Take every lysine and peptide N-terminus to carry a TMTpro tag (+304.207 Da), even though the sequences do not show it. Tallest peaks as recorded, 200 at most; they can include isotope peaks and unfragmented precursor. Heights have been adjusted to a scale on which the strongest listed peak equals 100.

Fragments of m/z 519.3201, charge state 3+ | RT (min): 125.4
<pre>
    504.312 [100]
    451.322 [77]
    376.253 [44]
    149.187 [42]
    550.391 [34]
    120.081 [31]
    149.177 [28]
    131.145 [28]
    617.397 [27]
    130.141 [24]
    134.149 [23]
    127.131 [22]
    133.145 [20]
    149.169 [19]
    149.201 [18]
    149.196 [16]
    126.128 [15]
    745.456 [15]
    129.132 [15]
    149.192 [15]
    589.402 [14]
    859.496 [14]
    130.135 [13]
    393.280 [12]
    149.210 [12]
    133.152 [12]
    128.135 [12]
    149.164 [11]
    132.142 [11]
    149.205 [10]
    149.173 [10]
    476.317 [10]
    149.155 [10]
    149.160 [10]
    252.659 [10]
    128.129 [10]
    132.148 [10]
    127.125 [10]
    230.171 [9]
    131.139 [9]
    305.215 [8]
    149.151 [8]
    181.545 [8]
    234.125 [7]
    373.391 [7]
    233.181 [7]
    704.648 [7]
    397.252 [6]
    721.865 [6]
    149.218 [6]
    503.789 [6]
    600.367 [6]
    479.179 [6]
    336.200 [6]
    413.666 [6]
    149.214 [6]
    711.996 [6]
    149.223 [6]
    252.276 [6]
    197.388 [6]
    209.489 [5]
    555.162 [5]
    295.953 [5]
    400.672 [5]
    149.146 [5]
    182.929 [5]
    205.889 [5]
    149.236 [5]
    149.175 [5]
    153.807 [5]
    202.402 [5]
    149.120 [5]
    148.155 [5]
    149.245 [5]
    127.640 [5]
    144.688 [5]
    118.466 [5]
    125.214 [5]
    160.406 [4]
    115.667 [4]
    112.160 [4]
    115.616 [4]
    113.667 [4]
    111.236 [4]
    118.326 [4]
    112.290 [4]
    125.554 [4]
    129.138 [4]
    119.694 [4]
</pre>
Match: AQLQNFVK
Confidence: 0.99
Modifications: only the fixed ones; Elemental formula: C59[13C]14H120N14[15N]4O18; Precursor mass error: +0.4 ppm; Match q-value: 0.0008; Source protein: Arf-GAP with coiled-coil, ANK repeat and PH domain-containing protein 2 (Acap2, Q6ZQK5); Precursor neutral mass: 1554.938 Da; Residues the ladder does not order: none
Identified fragments: b2 (504.312); y1 (451.322); b1 (376.253); y2 (550.391); F immonium (120.081); reporter (131.145); b3 (617.397); reporter (130.141); reporter (134.149); reporter (127.131); reporter (133.145); reporter (126.128); b4 (745.456); reporter (129.132); a3 (589.402); b5 (859.496); reporter (130.135); reporter (133.152); reporter (128.135); reporter (132.142); a2 (476.317); reporter (128.129); reporter (132.148); reporter (127.125); reporter (131.139); cleaved tag (305.215); b3-NH3 (600.367); reporter (129.138)

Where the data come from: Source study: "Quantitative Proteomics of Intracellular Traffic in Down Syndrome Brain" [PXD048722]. Sample species: Mus musculus. The study asks whether chronic fluoxetine treatment in young adulthood changes the synaptic proteome of the cerebral cortex in the Ts65Dn Down syndrome mouse model compared with euploid littermates. Male trisomic and euploid mice received fluoxetine or water from 28 to 88 days of age (4 per group), and synaptic fractions were compared by multiplexed quantitative proteomics. Experimental condition: strain: Ts65Dn x B6C3F1 offspring; material: cerebral cortex synaptic fraction; extract: Triton-insoluble synaptic fraction. The digest was prepared with trypsin. Tandem mass spectra were obtained on Orbitrap Fusion.